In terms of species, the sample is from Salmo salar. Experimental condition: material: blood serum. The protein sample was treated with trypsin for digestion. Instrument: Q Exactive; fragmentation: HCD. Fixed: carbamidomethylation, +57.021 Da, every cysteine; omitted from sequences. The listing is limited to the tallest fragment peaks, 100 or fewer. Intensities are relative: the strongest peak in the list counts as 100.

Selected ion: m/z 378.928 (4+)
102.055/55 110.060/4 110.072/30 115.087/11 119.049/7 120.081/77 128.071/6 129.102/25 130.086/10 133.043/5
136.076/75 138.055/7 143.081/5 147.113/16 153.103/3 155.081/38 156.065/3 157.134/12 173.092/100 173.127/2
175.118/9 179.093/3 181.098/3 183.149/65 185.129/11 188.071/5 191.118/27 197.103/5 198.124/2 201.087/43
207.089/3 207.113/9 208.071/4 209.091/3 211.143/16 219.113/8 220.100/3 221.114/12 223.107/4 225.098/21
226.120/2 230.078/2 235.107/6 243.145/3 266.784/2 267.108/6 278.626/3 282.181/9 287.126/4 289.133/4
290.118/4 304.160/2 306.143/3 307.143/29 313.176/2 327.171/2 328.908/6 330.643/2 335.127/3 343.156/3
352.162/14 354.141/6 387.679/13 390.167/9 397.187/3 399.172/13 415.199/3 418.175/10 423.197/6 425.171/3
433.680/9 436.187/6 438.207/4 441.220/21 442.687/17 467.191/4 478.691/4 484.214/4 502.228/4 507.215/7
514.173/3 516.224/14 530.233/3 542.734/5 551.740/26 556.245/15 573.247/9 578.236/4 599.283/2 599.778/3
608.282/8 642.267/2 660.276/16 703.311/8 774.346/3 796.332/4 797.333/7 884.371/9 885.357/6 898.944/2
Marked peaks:
y1 +K: 147.11
y2 +C: 307.14
y3 +E: 436.19
y4 +H: 573.25
y4 2+: 287.13
y5 +S: 660.28
y5 2+: 330.64
y6 +H: 797.33
y6 2+: 399.17
y7 +S: 884.37
y7 2+: 442.69
y8 2+ +F: 516.22
y9 2+ +A: 551.74
y10 2+ +L: 608.28
y11 3+ +P: 438.21
y11 4+: 328.91
b2 +AE: 201.09
y1-H2O: 129.10
y1-NH3: 130.09
y2-H2O: 289.13
y2-NH3: 290.12
y3-H2O: 418.18
y5-H2O: 642.27
y6-H2O 2+: 390.17
y7-H2O 2+: 433.68
y8-H2O 2+: 507.22
y9-H2O 2+: 542.73
a2: 173.09
int LA-CO: 157.13
int PL-CO: 183.15
int LA: 185.13
int AF-CO: 191.12
int SH-CO: 197.10
int SH-H2O: 207.09
int FS-CO: 207.11
int PL: 211.14
int AF: 219.11
int SH: 225.10
int FS: 235.11
int HE: 267.11
int PLA: 282.18
int AFS: 306.14
int SHE: 354.14
int SHEC: 514.17
immonium E: 102.06
immonium H: 110.07
immonium F: 120.08
immonium C(cam): 133.04
Possible sequences:
1. AEPLAFSHSHECK (secure)
Modified residues: only the fixed ones
Molecular formula: C65H97N19O21S
Share of listed intensity explained: 68%
Bond coverage: 11 of 12
Protein match: Apolipoprotein B-100 (LOC106571178, A0A1S3M854)
Location: 1917-1929
Species: Salmo salar
Order taken from the database: A1-E2